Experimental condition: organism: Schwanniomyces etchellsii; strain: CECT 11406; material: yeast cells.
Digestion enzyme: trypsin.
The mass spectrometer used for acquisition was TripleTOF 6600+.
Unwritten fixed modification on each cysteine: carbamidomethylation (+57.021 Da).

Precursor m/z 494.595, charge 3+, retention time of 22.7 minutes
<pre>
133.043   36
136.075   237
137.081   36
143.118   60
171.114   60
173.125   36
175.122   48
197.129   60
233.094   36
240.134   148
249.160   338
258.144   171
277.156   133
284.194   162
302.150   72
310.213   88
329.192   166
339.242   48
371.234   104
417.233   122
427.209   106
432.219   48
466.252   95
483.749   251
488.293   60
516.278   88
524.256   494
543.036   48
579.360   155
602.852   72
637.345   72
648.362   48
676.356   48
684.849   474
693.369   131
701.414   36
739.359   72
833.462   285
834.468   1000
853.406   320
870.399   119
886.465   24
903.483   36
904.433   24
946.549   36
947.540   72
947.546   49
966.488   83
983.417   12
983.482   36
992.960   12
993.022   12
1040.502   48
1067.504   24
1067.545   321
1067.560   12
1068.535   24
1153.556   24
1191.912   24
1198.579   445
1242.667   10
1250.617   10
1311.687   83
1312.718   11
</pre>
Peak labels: 175.12 y1, 329.19 y3, 466.25 y4, 693.37 y7, 853.41 y8, 427.21 y8^2+, 966.49 y9, 483.75 y9^2+, 1067.55 y10, 1198.58 y11, 1311.69 y12, 684.85 y13^2+, 171.11 b2, 284.19 b3, 516.28 b5, 1250.62 b12, 676.36 y7-17, 143.12 a2, 302.15 internal-GLM, 133.04 immonium C(cam)
Candidate: LGLMTLCGGIHPGR
Probability correct: 99%
Modified residues: only the fixed ones
Neutral mass: 1480.763 Da
Order not fixed by the main ion series: G8-I10